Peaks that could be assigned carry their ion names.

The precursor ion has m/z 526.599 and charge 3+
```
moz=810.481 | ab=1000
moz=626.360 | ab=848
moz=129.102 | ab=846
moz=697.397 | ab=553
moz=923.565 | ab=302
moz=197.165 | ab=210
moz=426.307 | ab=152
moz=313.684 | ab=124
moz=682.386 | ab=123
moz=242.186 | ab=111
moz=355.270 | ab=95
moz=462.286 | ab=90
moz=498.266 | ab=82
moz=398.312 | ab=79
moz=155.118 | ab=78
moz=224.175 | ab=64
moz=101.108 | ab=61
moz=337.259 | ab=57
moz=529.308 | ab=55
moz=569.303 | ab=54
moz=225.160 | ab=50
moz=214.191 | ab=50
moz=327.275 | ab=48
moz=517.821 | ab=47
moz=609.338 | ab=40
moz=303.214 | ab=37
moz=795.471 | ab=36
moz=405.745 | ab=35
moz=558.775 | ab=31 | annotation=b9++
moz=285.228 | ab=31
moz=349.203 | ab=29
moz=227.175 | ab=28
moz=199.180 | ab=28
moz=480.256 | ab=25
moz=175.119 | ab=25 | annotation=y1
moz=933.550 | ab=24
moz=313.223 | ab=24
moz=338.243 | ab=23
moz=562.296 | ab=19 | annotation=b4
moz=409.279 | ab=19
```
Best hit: IREYPERGDTWR
Confidence: fairly confident
Formula: C69H104N22O21
Bond coverage: 3 of 11
From protein: YLP motif-containing protein 1 (YLPM1, P49750)
Species: Homo sapiens
Observed mass: 1576.775 Da

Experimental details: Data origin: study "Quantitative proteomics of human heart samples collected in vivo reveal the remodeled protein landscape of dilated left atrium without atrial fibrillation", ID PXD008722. The sample under study is from Homo sapiens. Conditions of this sample: material: right atrium biopsy; clinical group: mitral valve regurgitation; fraction: 1. Protein cleavage by trypsin. The peptide ions were fragmented by HCD; the mass spectrometer was Q Exactive.